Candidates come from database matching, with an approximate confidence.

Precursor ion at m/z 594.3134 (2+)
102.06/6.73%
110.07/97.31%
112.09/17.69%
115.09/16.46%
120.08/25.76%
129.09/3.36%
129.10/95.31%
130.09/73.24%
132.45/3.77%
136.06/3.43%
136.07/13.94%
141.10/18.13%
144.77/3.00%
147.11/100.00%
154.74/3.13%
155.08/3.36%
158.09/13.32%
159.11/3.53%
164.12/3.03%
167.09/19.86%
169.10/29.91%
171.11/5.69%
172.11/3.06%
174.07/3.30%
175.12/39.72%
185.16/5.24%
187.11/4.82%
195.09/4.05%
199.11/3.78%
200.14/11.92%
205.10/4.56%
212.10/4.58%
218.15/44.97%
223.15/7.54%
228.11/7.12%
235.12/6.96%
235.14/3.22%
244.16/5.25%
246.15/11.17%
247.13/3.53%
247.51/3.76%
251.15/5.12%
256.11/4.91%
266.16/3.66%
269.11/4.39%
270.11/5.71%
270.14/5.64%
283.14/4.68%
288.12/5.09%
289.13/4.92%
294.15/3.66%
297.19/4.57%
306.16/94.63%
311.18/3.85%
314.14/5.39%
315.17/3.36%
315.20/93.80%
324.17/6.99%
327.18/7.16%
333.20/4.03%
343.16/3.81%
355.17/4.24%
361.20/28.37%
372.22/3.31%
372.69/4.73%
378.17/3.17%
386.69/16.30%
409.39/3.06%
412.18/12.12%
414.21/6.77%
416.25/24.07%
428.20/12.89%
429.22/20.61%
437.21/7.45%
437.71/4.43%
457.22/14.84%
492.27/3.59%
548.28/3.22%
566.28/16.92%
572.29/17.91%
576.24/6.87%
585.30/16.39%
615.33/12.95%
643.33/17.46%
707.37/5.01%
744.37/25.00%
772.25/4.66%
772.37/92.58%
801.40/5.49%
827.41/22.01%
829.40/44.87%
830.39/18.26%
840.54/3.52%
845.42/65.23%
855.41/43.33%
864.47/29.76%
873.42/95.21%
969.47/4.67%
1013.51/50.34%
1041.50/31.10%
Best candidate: FGRPNAETPAK
Confidence: confident
Formula: C52H82N16O16; Calculated mass: 1186.6095 Da; Share of listed intensity explained: 61%; Bonds covered: 8 of 10; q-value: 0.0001; Order not fixed by the main ion series: F1-G2, P4-N5
Peak assignments: 147.11 y_1 | 129.10 y_1-H2O | 873.42 b_8 | 315.20 y_3 | 772.37 b_7 | 130.09 y_1-NH3 | 845.42 a_8 | 1013.51 a_10 | 218.15 y_2 | 855.41 b_8-H2O | 1041.50 b_10 | 169.10 int(PA) | 361.20 b_3 | 120.08 F immonium | 416.25 y_4 | 141.10 int(PA-CO) | 572.29 b_5 | 112.09 R-NH3 immonium | 643.33 b_6 | 585.30 parent-H2O^2 | 386.69 b_7^2 | 428.20 b_8-H2O^2 | 412.18 int(PNAE) | 200.14 y_2-H2O | 437.21 b_8^2 | 414.21 y_8^2 | 102.06 E immonium | 171.11 int(TP-CO) | 270.14 int(TPA) | 283.14 int(PNA) | 212.10 int(PN) | 297.19 y_3-H2O | 205.10 b_2 | 333.20 a_3 | 311.18 int(GRP) | 199.11 int(TP) | 492.27 y_9^2 | 378.17 b_7-NH3^2

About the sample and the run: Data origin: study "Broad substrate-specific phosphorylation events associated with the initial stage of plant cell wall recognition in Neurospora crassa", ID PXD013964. The sample derives from Neurospora crassa. The sample: strain: FGSC 2489; genotype: wild type; medium: Vogel's salts, pre-grown on 2% sucrose; treatment: glucomannodextrins; dose: 2 mM; time: 2 minute. Proteins were proteolysed with trypsin. The spectra were recorded on Q Exactive.